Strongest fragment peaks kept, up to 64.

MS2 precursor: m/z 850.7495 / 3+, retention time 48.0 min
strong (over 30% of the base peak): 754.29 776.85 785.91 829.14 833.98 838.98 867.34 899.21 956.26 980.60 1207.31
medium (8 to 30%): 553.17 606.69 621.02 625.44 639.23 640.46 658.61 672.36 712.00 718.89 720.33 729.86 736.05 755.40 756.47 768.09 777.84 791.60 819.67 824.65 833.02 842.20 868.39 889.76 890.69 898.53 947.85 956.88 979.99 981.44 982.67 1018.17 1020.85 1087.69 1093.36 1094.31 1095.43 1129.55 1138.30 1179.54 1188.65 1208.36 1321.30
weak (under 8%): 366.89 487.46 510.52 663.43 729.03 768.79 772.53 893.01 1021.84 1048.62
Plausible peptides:
#1 HNDGEKETATFLNLLLDEM[Oxidation]STR	0.99
Modifications: oxidation on M19; Calculated mass: 2549.2068 Da; Precursor mass error: +7.8 ppm; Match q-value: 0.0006; From protein: Helix-turn-helix protein (C8U37_104135, A0A2T5INV2); Protein positions: 108-129; Stretches of unproven order: H1-D3, G4-E5, K6-L12, M19-S20
Ion assignments:
- b3, 366.89
- b5, 553.17
- b11-H2O++, 606.69
- y5, 639.23
- b12++, 672.36
- b13-H2O++, 720.33
- y6, 754.29
- y6 13C, 755.40
- b14-H2O++, 776.85
- b14++, 785.91
- y7, 867.34
- y7 13C, 868.39
- b16++, 899.21
- b17++, 956.26
- y8, 980.60
- y8 13C, 981.44
- b18++, 1020.85
- y9, 1093.36
- y9 13C, 1094.31
- b20++, 1138.30
- b21-H2O++, 1179.54
- b21++, 1188.65
- y21++ or y10, 1207.31

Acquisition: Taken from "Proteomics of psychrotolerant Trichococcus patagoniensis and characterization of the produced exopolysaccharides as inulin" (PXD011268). The sample was taken from Trichococcus patagoniensis. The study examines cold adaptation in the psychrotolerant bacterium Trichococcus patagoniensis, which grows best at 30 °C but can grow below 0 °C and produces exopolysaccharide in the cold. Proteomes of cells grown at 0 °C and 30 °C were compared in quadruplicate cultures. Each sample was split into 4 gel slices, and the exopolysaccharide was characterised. Enzyme used for proteolysis: trypsin. Fragmentation by CID; spectra measured on LTQ Orbitrap. MS2 resolution: low (0.5 m/z tolerance).